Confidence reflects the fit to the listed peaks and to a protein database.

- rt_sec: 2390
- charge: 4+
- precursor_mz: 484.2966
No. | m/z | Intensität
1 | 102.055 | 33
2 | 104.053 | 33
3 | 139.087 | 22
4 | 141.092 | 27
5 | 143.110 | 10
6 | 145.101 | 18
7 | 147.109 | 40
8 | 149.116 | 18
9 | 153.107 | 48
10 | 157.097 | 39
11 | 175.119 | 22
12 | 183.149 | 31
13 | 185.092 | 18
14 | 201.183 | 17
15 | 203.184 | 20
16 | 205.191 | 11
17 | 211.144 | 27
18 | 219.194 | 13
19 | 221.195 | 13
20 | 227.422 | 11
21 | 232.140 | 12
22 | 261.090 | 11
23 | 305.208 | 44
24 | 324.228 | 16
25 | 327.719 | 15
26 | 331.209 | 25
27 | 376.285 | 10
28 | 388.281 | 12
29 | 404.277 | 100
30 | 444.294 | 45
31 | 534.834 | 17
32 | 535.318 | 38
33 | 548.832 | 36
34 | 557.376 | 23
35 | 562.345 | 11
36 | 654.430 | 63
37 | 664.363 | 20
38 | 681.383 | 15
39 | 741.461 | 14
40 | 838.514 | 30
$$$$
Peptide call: [+304.2054]-VMEK[+304.2054]PSPLLVGR
Estimated probability: 99%
PTMs: an iTRAQ 8-plex tag on the N-terminus and an iTRAQ 8-plex tag on K4; Elemental formula: C73[13C]14H152N22[15N]2O22S; Calculated monoisotopic mass: 1933.1644 Da; Precursor mass error: -3.7 ppm; Cleavages seen: 11 of 11; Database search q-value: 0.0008; Observed mass: 1933.157 Da; Order taken from the database: none
Peak labels: imm(E) = 102.055, imm(M) = 104.053, int. VG = 157.097, y1 = 175.119, int. PL-CO = 183.149, int. PS = 185.092, int. PL = 211.144, y2 = 232.140, int. ME = 261.090, int. PLL = 324.228, y6++ = 327.719, y3 = 331.209, a1 = 376.285, b1 = 404.277, y4 = 444.294, b2 = 535.318, b4++ = 548.832, y5 = 557.376, y6 = 654.430, b3 = 664.363, y7 = 741.461, y8 = 838.514

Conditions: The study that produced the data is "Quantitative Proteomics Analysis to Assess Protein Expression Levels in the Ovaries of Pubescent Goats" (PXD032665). The sample was sourced from Capra hircus. Sample details: strain: Anhui white goat; material: ovary; itraq mix: prepubertal and pubertal ovaries. The peptides result from digestion with trypsin. Data were collected on Q Exactive HF.